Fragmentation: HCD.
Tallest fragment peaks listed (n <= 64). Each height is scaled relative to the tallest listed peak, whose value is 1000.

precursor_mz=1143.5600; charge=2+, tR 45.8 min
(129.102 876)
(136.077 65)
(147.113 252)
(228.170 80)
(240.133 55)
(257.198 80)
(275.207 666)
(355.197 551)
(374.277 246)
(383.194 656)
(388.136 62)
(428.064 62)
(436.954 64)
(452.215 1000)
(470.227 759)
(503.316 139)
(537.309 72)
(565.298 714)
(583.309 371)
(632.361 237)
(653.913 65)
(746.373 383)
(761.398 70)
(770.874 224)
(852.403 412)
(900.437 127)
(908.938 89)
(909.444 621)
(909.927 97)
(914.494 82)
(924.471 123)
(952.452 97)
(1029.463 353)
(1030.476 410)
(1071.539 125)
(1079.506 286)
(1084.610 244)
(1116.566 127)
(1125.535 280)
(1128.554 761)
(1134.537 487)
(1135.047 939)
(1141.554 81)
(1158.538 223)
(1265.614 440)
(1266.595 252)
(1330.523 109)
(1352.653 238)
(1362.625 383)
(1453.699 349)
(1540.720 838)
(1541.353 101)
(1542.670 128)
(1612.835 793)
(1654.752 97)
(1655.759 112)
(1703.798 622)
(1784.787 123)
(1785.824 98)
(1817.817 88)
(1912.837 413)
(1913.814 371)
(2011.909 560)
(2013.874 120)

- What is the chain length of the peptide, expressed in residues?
  Residues: 20.

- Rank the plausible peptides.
  (pyro)-QTGLSLYSTSHGFYEEEVKK
Reliability: fairly confident
Close rivals: none in contention

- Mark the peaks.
  y(1)-18 = 129.102 | imm Y = 136.077 | y(1) = 147.113 | int. VK = 228.170 | y(2)-18 = 257.198 | y(2) = 275.207 | a(4) = 355.197 | y(3) = 374.277 | b(4) = 383.194 | int. EEE = 388.136 | b(5)-18 = 452.215 | b(5) = 470.227 | y(4) = 503.316 | b(6)-18 = 565.298 | b(6) = 583.309 | y(5) = 632.361 | b(7) = 746.373 | y(6) = 761.398 | y(13)^2 = 770.874 | y(14)^2 = 852.403 | y(15)-17^2 = 900.437 | y(15)^2 = 908.938 | y(7) = 924.471 | y(16)^2 = 952.452 | y(8) = 1071.539 | y(19)-17^2 = 1079.506 | y(9) = 1128.554 | precursor-18^2 = 1134.537 | precursor-17^2 = 1135.047 | b(11) = 1158.538 | y(10) = 1265.614 | y(11) = 1352.653 | b(13) = 1362.625 | y(12) = 1453.699 | y(13) = 1540.720 | b(15) = 1654.752 | b(15) isotope = 1655.759 | y(14) = 1703.798 | b(17) = 1912.837 | b(18) = 2011.909

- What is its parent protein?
  Ethylmalonyl-CoA decarboxylase (ECHDC1, Q9NTX5), residues 26 to 45.